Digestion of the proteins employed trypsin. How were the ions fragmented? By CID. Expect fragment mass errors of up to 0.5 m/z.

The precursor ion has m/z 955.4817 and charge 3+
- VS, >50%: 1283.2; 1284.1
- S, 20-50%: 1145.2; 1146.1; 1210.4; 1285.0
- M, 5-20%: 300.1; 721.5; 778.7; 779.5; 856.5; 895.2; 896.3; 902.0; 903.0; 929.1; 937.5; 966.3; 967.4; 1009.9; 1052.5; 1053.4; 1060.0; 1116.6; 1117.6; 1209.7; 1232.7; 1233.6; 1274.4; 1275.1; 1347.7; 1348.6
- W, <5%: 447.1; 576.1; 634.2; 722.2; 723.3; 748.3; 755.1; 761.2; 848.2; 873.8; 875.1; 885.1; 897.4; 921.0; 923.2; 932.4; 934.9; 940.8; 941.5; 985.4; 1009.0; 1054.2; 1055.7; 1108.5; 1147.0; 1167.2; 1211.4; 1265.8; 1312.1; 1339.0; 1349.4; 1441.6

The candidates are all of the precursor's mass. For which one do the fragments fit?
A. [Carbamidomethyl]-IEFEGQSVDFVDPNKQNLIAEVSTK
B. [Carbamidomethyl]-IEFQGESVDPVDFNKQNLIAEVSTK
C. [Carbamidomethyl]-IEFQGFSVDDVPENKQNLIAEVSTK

It is A, [Carbamidomethyl]-IEFEGQSVDFVDPNKQNLIAEVSTK. Matched b and y fragment ions: 19 for A, 14 for B and 10 for C.

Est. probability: 85%
Interpreted peaks:
- y23++, 1283.2
- y21++, 1145.2
- y22++ or b10+, 1209.7
- y19++, 1052.5
- b2+, 300.1
- y13++, 721.5
- y16++, 902.0
- y24++, 1347.7
- y18++, 1009.0
- b3+, 447.1
- b22++, 1265.8